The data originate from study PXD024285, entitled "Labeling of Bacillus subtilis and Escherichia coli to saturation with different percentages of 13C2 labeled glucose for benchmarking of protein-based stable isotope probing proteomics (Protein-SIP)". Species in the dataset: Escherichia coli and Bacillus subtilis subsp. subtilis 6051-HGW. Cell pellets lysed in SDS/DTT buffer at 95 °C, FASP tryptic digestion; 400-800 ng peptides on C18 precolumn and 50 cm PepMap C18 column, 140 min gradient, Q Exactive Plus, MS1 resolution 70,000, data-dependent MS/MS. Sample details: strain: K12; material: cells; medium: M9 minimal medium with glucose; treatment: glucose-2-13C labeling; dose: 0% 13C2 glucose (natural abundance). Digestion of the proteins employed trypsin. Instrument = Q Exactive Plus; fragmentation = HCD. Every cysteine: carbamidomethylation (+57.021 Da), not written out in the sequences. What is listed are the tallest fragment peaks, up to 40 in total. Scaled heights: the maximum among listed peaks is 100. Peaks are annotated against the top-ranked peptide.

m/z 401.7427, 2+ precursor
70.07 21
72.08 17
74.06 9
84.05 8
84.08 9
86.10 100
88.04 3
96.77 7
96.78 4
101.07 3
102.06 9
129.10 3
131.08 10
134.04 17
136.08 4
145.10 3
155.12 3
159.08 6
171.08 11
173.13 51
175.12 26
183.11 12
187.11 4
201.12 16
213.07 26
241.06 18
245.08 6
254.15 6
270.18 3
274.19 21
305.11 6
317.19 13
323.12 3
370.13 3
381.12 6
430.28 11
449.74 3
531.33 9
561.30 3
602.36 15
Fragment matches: 175.12 y1, 317.19 y3, 430.28 y4, 531.33 y5, 602.36 y6, 201.12 b2, 183.11 b2-H2O, 254.15 b3-H2O, 173.13 a2, 131.08 int(SA-CO), 159.08 int(SA), 74.06 imm T, 86.10 imm L/I
Peptide matches:
#1 LSATLAAR 0.99
Molecular formula: C34H63N11O11 | Precursor error: -0.0 ppm | Matched intensity: 56% | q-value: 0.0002 | Protein match: Enterobactin synthase component E (entE, Q8XBV3) | Location: 312-319 | Taxon: Escherichia coli